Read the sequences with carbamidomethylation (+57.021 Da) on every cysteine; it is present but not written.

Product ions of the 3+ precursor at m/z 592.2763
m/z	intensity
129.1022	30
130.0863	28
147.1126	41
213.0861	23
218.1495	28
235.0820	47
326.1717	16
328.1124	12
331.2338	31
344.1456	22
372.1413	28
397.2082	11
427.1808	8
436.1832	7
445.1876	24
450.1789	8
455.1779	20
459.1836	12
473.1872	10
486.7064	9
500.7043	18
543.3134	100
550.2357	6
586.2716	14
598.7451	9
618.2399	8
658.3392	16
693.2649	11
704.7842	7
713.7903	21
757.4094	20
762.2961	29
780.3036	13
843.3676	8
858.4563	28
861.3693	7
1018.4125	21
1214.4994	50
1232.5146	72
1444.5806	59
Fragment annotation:
y1	147.1126
y2	218.1495
y3	331.2338
y5	543.3134
y6	658.3392
y7	757.4094
y8	858.4563
b2	235.0820
b3	372.1413
b4	473.1872
b7	780.3036
b8^2	459.1836
b9	1018.4125
b11	1232.5146
b13	1444.5806
y1-18	129.1022
y1-17	130.0863
b4-18	455.1779
b5-18	618.2399
b7-18	762.2961
b8-18^2	450.1789
b9-18^2	500.7043
b10-18^2	550.2357
b11-18	1214.4994
b13-18^2	713.7903
a3	344.1456
precursor-18^3	586.2716
int(DP)	213.0861
int(PDL)	326.1717
int(DPD)	328.1124
int(PDLA)	397.2082
int(VDPD)	427.1808
Suggested sequence: HN[Ammonia-loss]HTYGSHTVDPDLAK (75%); else something unlisted (25%)
Observed mass: 1773.807 Da

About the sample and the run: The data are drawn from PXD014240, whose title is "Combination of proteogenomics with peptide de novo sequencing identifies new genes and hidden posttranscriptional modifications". Organism: Sordaria macrospora. Experimental condition: strain: R19027 (wild type); genotype: wild type; genome: PRJNA391581; material: mycelium; time: 7 days; medium: BMM liquid medium; method: trypsin digestion, pH 8. Digestion of the proteins employed trypsin.